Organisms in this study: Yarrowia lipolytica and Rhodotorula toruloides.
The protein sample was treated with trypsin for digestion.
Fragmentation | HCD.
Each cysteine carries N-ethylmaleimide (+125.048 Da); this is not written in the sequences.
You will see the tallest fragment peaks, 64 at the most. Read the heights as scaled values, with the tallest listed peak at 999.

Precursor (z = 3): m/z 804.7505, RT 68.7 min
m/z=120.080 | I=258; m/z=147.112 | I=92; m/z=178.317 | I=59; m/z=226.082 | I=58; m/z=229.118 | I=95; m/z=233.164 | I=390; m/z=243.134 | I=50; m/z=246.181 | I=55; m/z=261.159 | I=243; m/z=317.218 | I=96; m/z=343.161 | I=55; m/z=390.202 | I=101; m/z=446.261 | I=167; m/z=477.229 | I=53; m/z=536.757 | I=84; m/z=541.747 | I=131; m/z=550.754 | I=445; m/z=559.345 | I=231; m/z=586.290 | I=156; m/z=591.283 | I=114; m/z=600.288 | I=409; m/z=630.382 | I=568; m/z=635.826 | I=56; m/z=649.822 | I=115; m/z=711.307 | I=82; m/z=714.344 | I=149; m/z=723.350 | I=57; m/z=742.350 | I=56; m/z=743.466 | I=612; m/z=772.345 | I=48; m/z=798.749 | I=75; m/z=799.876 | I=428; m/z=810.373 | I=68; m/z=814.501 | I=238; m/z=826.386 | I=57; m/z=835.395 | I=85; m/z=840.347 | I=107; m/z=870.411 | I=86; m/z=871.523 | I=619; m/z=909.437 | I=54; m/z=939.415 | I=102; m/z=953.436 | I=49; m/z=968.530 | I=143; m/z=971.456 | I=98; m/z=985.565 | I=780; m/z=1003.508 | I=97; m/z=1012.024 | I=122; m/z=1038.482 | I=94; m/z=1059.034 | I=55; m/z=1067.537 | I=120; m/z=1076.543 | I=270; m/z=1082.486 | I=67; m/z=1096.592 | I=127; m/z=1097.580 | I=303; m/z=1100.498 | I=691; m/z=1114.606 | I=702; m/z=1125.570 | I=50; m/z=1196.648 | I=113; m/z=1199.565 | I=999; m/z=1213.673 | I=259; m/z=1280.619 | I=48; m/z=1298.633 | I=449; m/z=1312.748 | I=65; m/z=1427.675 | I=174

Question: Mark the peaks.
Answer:
y1: 147.112
y2: 246.181
y3: 317.218
y4: 446.261
y5: 559.345
y6: 630.382
y7: 743.466
y8: 814.501
y9: 871.523
y10: 985.565
y11: 1114.606
y12: 1213.673
y13: 1312.748
y20^2+: 1012.024
y21^2+: 1076.543
b2: 261.159
b3: 390.202
b4: 477.229
b7: 742.350
b8: 870.411
b9: 971.456
b10: 1100.498
b10^2+: 550.754
b11: 1199.565
b11^2+: 600.288
b12: 1298.633
b12^2+: 649.822
b13: 1427.675
b13^2+: 714.344
b15^2+: 799.876
b16^2+: 835.395
y10-17: 968.530
y11-18: 1096.592
y11-17: 1097.580
y12-17: 1196.648
y20-17^2+: 1003.508
y21-18^2+: 1067.537
b9-18: 953.436
b10-18: 1082.486
b10-18^2+: 541.747
b11-18^2+: 591.283
b12-18: 1280.619
b16-18^2+: 826.386
a2: 233.164
precursor-18^3+: 798.749
internal EV: 229.118
internal LE: 243.134
internal VEN: 343.161
imm. F: 120.080

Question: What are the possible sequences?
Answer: FLESAGHQTEVVENGALALEAVK
Chance of being right: 0.99

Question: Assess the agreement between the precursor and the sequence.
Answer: The theoretical m/z is 804.7517, which gives an error of -1.5 ppm.

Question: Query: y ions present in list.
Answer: y1, y2, y3, y4, y5, y6, y7, y8, y9, y10, y11, y12, y13, y20 and y21.

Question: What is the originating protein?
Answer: histidine kinase (Rt10032_c02g1107, A0A511K9Q8, Rhodotorula toruloides), residues 1107 to 1129; the same sequence is also encoded elsewhere (other genes: 3).